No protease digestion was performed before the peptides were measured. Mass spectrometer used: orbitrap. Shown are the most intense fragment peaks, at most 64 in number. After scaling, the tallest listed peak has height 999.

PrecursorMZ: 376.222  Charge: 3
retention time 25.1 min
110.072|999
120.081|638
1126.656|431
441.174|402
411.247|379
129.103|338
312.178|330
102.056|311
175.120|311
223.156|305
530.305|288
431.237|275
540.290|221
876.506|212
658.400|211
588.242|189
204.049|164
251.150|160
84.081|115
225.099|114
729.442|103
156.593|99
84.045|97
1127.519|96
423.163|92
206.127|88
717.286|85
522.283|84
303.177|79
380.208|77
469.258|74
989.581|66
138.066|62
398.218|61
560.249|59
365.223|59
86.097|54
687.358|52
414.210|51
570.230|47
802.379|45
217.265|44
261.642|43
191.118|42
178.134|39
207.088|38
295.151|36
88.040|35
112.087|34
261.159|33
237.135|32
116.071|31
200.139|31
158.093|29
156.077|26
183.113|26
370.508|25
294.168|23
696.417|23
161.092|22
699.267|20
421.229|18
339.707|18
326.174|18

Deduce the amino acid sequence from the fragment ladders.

At charge 3+, a precursor m/z of 376.222 gives a neutral mass of 1125.644 Da.

Take water plus a proton (19.018) as the start and read the y series from the C-terminus:
y1 175.120: +156.102 = R
y2 303.177: +128.057 = Q
y3 431.237: +128.060 = Q
y4 530.305: +99.068 = V
y5 658.400: +128.095 = K
y6 729.442: +71.042 = A
y7 876.506: +147.064 = F
y8 989.581: +113.075 = L/I
Gap from the last y ion to MH+: 137.07 = H

b series, N-terminal end first, starting from the mass of a proton (1.007):
b2 251.150: +250.143 = a gap that fits H + L/I (order open)
b3 398.218: +147.068 = F
b4 469.258: +71.040 = A
b6 696.417: +227.159 = a gap that fits K + V (order open)
MH+ minus water minus the last b ion: 412.22 = a gap (residues unknown)

Record: peptide HIFAKVQQR, matched; mass 1125.641 Da, calculated. The steps do not tell L from I, so the letters chosen there are not shown by the ladders.

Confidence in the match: very high
Matched peaks: y1 175.12, y2 303.18, y3 431.24, y4 530.31, y5 658.40, y6 729.44, y6++ 365.22, y7 876.51, y8 989.58, b2 251.15, b3 398.22, b4 469.26, b6 696.42, y1-NH3 158.09, y3-NH3 414.21, b3-H2O 380.21, b6-H2O++ 339.71, a2 223.16, parent 1126.66, internal-AK 200.14, internal-IF 261.16, imm. Q-NH3 84.05, imm. K-NH3 84.08, imm. L/I 86.10, imm. H 110.07, imm. R-NH3 112.09, imm. F 120.08
Another precursor seems to contribute: HSTDFEVHR (3+, m/z 376.51): b2 225.10, y2 312.18, y3 411.25, b4 441.17, y4 540.29, b5 588.24, y5 687.36, b6 717.29